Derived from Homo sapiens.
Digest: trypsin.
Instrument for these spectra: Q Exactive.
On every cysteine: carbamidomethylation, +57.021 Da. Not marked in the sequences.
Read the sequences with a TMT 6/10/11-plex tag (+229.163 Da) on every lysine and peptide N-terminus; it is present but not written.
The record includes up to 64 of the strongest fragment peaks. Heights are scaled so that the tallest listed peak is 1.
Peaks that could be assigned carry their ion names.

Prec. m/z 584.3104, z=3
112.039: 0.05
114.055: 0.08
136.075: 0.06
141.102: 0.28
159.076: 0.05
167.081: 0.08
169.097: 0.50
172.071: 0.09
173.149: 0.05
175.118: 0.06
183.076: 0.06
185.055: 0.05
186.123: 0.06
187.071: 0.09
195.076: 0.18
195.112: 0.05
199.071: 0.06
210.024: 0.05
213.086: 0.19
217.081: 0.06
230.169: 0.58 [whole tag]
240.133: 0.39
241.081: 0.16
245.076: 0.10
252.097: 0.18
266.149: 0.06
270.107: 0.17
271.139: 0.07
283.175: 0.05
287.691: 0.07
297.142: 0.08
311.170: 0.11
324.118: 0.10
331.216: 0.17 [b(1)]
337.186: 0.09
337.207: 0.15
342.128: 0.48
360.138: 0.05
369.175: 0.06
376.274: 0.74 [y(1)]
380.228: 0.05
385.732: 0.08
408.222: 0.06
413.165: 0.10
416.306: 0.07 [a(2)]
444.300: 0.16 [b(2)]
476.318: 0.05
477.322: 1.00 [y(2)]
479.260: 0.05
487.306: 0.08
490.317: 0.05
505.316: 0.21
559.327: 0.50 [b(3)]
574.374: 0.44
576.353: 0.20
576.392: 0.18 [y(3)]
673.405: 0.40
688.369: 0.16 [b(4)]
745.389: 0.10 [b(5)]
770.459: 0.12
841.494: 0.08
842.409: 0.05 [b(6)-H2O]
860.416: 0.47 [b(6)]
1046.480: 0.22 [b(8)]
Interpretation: TIDEGDADEVTK
Est. probability: 0.99
Modifications: only the fixed ones
Chemical formula: C68[13C]8H125N15[15N]2O29
Calculated monoisotopic mass: 1749.9038 Da
Share of listed intensity explained: 40%
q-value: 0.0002
Protein: Lysine-specific demethylase 3B (KDM3B, Q7LBC6)
Location: 1589-1600
Precursor neutral mass: 1749.909 Da
Residues whose order the peaks leave open: A7-D8